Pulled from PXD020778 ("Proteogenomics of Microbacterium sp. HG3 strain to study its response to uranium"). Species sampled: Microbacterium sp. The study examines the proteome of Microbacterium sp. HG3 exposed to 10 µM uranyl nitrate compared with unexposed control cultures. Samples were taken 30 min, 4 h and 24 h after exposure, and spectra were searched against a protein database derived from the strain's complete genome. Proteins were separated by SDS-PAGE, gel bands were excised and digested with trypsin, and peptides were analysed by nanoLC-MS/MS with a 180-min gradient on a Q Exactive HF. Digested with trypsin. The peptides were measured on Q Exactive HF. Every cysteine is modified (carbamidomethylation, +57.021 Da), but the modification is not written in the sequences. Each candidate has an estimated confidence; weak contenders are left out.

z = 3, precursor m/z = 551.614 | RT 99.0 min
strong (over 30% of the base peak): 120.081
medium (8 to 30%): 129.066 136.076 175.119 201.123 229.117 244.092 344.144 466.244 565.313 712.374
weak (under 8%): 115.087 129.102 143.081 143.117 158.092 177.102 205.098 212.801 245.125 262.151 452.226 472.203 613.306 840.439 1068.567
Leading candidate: GADLDLDLQFINYR [secure]
Mods: none
Formula: C74H113N19O24
Bonds covered: 8 of 13
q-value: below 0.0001
Source protein: YajQ family cyclic di-GMP-binding protein (NMQ05_14680, A0ACD4B4C5)
Protein positions: 149-162
Peak annotations: {"y1+": 175.119, "y3+": 452.226, "y4+": 565.313, "y5+": 712.374, "y6+": 840.439, "b2+": 129.066, "b3+": 244.092, "b5+": 472.203, "y1-NH3+": 158.092, "int DL-CO": 201.123, "int DL": 229.117, "int DLD": 344.144, "Imm-F": 120.081, "Imm-Y": 136.076}